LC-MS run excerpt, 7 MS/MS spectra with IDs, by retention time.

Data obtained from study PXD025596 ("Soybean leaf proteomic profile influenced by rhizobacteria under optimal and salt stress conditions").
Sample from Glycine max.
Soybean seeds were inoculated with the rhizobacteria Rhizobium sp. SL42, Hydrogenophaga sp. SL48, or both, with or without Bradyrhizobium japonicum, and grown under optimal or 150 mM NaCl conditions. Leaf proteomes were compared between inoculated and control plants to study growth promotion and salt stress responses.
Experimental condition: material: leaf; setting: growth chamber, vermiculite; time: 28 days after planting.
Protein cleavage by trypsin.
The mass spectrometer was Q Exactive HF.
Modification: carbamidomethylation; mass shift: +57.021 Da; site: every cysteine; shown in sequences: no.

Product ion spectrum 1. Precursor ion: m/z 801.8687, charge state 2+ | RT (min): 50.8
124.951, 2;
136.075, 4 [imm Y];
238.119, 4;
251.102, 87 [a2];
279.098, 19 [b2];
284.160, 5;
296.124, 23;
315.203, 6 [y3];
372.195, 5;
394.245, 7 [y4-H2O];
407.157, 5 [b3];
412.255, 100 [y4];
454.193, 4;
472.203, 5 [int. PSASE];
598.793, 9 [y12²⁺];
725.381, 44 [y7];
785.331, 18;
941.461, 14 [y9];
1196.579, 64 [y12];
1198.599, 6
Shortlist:
1. DYQPSASEPSEPPAK (strong, 90%)

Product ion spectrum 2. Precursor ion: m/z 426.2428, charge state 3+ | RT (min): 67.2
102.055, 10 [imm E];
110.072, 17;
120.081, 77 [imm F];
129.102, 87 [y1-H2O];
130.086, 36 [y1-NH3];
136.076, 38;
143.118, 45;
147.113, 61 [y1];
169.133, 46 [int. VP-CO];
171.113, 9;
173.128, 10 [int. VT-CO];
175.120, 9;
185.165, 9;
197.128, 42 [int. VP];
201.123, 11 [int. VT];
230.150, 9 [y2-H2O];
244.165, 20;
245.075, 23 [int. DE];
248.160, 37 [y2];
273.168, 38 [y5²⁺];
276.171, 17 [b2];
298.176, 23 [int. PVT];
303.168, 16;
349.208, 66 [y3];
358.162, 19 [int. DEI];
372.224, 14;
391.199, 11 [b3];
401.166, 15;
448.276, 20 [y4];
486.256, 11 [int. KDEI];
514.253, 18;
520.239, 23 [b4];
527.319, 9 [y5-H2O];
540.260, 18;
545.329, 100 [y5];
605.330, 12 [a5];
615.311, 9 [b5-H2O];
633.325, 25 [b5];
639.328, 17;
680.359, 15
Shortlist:
1. FKDEIVPVTTK (very strong, 99%)

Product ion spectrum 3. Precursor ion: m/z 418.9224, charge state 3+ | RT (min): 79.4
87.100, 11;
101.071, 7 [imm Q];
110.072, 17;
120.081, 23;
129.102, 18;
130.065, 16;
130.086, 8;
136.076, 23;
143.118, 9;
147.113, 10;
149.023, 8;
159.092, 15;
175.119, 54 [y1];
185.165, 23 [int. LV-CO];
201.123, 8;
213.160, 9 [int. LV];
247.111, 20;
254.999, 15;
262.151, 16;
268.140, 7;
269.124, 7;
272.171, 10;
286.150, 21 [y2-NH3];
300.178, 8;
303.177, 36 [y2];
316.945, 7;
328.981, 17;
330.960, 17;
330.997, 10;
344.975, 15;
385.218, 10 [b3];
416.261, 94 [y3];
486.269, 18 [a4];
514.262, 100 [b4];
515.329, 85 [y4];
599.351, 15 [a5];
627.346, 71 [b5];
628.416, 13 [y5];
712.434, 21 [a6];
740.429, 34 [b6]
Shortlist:
1. IRDEILVIQR (very strong, 99%)

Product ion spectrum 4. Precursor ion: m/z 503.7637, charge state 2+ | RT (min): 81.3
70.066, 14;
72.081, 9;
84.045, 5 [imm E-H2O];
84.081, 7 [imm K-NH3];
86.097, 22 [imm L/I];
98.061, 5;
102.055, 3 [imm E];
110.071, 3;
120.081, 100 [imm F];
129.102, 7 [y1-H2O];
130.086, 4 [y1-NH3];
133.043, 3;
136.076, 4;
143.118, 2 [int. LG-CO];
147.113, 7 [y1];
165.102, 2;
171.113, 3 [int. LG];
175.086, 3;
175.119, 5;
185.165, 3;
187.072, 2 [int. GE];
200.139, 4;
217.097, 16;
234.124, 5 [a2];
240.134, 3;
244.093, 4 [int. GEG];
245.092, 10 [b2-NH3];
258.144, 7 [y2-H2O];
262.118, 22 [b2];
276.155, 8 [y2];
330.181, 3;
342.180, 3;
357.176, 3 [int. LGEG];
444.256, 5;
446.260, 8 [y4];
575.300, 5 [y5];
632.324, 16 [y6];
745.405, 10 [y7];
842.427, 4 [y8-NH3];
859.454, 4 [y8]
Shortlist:
1. FNLGEGLEK (very strong, 99%)

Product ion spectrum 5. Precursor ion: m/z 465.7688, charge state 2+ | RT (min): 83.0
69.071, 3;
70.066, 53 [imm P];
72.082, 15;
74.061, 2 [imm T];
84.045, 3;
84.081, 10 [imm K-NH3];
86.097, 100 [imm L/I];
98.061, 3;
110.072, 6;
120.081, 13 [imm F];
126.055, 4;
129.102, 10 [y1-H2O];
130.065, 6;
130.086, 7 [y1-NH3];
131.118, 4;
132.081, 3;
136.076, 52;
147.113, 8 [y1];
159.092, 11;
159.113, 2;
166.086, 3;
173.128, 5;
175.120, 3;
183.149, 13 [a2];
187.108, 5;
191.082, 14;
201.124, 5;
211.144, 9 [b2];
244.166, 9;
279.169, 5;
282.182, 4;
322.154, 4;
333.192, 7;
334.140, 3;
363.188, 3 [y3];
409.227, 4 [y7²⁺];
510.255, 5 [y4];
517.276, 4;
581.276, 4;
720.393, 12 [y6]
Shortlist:
1. IPPIFTDK (very strong, 99%)

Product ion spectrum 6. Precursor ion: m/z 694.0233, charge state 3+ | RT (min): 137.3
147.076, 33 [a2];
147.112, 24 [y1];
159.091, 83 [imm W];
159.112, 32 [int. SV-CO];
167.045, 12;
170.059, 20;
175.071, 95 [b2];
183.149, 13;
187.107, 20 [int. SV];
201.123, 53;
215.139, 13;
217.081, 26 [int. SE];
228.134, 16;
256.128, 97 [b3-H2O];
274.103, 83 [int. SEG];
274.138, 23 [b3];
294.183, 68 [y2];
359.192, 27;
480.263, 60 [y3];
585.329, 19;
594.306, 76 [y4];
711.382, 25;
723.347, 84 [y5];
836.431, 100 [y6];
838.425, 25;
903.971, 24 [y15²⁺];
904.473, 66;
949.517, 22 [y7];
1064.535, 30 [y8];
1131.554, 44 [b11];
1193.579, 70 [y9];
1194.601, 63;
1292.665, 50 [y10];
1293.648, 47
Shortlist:
1. SSVSEGLKVEDILENWFK (very strong, 99%)

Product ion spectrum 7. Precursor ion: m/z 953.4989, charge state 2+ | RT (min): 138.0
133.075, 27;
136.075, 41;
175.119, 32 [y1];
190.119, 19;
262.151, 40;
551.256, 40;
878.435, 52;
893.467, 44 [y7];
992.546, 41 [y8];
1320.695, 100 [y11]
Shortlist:
1. TEQQVSQLVAQLFQMR (strong, 90%)